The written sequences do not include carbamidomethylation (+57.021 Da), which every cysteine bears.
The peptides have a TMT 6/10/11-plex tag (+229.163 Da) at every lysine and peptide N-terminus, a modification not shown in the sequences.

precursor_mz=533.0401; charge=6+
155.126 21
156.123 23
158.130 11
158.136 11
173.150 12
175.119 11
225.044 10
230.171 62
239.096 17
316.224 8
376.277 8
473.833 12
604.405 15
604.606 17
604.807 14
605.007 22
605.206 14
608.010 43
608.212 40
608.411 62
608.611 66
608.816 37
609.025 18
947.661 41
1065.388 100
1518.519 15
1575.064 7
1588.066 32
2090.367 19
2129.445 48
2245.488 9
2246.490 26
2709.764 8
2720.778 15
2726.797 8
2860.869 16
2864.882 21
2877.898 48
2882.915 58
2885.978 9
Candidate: AVKPKAAKPKVVKPK
Chance of being right: 0.60
Alternatives: nothing close
Annotation: y1 (376.277) | y9-NH3^2 (947.661) | tag ion (230.171)

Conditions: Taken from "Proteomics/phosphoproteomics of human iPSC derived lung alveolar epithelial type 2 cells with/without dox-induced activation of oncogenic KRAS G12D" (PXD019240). organism=Homo sapiens. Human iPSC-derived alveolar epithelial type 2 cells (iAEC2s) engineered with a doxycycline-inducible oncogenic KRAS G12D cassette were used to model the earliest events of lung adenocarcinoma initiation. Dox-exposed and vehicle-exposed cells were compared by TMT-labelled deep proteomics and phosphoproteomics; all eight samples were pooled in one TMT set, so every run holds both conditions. Sample conditions: strain: iPSC line with NKX2-1 GFP and SFTPC tdTomato reporters; material: iPSC-derived alveolar epithelial type 2 cells; genotype: doxycycline-inducible KRAS G12D in AAVS1; extract: phosphopeptide enrichment; tmt mix: doxycycline vs vehicle. Proteins were proteolysed with trypsin. MS/MS acquired on Q Exactive HF-X. Fragments with a clear isotope pattern were recalculated as singly charged ions.